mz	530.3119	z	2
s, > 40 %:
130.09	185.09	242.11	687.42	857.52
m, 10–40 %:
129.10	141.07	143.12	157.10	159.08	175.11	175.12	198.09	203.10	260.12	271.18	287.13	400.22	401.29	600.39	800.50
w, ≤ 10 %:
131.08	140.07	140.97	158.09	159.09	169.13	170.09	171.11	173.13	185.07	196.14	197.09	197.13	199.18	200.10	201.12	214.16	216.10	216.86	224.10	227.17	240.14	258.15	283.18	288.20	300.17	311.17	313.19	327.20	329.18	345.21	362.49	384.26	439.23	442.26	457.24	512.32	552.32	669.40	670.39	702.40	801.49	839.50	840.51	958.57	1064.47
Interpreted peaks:
y1: 175.12
y2: 288.20
y3: 401.29
y5: 600.39
y6: 687.42
y7: 800.50
y8: 857.52
y9: 958.57
b2: 203.10
b3: 260.12
y1-NH3: 158.09
y2-NH3: 271.18
y3-NH3: 384.26
y4-NH3: 512.32
y6-H2O: 669.40
y6-NH3: 670.39
y8-H2O: 839.50
b2-H2O: 185.09
b3-H2O: 242.11
a2: 175.11
int. TG-CO: 131.08
int. TG-H2O: 141.07
int. GL-CO: 143.12
int. TG: 159.08
int. GL: 171.11
int. LS-CO: 173.13
int. II-CO: 199.18
int. AQ: 200.10
int. LS: 201.12
int. II: 227.17
int. GLS-H2O: 240.14
int. GLS: 258.15
int. SAQ: 287.13
int. AQI: 313.19
int. GLSA: 329.18
int. LSAQ: 400.22
Putative IDs:
  TTGLSAQIIR	very high
Precursor mass error: +0.8 ppm | Backbone bonds with an ion: 8 of 9 | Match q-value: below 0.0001 | Neutral mass: 1058.609 Da | Residues the ladder does not order: A6-Q7

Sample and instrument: The study's record names Candida albicans and Proteus mirabilis HI4320. Protein cleavage by trypsin. Instrument used: Q Exactive HF.